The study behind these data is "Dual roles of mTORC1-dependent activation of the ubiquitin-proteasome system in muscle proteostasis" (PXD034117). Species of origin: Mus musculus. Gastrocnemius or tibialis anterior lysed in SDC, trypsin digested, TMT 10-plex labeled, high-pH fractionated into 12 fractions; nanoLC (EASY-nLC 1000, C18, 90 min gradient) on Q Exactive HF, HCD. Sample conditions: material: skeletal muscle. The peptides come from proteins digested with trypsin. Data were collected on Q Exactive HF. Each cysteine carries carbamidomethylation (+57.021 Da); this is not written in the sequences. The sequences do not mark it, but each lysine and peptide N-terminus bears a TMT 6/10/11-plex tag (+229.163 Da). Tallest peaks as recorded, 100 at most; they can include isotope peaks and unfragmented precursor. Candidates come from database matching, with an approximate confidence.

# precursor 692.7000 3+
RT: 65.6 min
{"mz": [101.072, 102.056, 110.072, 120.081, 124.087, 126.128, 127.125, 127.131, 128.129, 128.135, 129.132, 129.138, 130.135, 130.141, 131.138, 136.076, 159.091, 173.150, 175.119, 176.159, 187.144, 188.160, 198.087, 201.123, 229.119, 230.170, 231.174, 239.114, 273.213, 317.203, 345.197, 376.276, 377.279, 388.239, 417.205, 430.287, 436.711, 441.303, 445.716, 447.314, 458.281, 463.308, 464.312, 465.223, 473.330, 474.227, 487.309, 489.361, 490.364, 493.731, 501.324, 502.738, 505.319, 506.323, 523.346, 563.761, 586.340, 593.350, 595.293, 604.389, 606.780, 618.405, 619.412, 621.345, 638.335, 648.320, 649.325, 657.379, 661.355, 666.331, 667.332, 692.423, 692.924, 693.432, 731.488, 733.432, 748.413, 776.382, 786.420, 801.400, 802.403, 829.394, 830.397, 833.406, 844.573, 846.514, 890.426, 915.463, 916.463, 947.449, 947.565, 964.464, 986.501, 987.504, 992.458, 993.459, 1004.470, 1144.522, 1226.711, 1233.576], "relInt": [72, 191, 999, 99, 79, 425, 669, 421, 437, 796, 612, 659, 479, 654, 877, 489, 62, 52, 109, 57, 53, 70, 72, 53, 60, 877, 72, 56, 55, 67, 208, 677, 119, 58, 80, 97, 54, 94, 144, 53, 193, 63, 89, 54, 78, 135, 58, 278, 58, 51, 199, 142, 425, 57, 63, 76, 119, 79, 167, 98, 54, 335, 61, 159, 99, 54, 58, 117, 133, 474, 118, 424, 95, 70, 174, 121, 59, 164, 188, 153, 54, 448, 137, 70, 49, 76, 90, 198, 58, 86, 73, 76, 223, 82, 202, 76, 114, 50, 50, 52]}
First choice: DYSAYYHTIEDLK (very high)
Modified residues: only the fixed ones
Chemical formula: C90[13C]8H144N18[15N]2O29
Calculated mass: 2075.0617 Da
Error: +7.9 ppm
Share of listed intensity explained: 66%
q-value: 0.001
Residues whose order the peaks leave open: Y2-S3
Explained peaks:
376.276,y1
489.361,y2
604.389,y3
733.432,y4
846.514,y5
947.565,y6
345.197,b1
595.293,b3
666.331,b4
829.394,b5
992.458,b6
648.320,b4-H2O
606.780,b8-H2O++
317.203,a1
638.335,a4
801.400,a5
964.464,a6
102.056,imm E
110.072,imm H
136.076,imm Y
230.170,whole tag
126.128,reporter ion
127.125,reporter ion
127.131,reporter ion
128.129,reporter ion
128.135,reporter ion
129.132,reporter ion
129.138,reporter ion
130.135,reporter ion
130.141,reporter ion
131.138,reporter ion
231.174,whole tag isotope
377.279,y1 isotope
490.364,y2 isotope
667.332,b4 isotope
802.403,a5 isotope
830.397,b5 isotope
993.459,b6 isotope